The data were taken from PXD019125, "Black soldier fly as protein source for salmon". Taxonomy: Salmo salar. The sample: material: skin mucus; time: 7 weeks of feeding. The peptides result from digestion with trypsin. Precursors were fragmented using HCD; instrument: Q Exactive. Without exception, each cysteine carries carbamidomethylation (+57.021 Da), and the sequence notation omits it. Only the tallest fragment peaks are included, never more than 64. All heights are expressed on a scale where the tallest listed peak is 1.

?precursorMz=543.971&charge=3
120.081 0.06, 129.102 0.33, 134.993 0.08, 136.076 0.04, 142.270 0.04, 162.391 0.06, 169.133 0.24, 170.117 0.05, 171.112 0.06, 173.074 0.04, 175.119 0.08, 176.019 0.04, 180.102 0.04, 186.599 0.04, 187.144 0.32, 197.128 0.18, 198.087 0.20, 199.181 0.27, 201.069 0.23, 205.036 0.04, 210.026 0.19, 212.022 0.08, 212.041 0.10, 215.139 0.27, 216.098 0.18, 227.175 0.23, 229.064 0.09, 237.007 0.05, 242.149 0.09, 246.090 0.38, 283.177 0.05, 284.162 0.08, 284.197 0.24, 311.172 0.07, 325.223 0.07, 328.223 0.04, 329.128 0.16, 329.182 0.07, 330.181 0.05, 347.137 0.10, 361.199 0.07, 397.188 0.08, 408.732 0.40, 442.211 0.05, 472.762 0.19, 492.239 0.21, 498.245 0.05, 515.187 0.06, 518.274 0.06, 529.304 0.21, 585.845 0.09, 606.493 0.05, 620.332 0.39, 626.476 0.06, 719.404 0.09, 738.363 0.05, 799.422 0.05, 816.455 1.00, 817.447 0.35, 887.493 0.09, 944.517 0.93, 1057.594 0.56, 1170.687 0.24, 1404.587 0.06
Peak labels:
* 175.119 = y1
* 361.199 = y2
* 492.239 = y3
* 620.332 = y4
* 719.404 = y5
* 816.455 = y6
* 408.732 = y6^2+
* 887.493 = y7
* 944.517 = y8
* 472.762 = y8^2+
* 1057.594 = y9
* 529.304 = y9^2+
* 1170.687 = y10
* 585.845 = y10^2+
* 246.090 = b2
* 347.137 = b3
* 799.422 = y6-17
* 229.064 = b2-17
* 329.128 = b3-18
* 442.211 = b4-18
* 169.133 = internal PV-28
* 171.112 = internal LG
* 187.144 = internal TI-28
* 197.128 = internal PV
* 198.087 = internal NT-18
* 199.181 = internal IL-28
* 215.139 = internal TI
* 216.098 = internal NT
* 227.175 = internal IL
* 242.149 = internal LGA
* 284.197 = internal LLG
* 311.172 = internal NTI-18
* 325.223 = internal PVK
* 328.223 = internal TIL
* 329.182 = internal NTI
Potential peptides:
1. MNTILLGAPVKMWR, 0.99
Backbone bonds with an ion: 12 of 13 | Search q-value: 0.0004 | Protein's organism: Salmo salar | Order taken from the database: M1-N2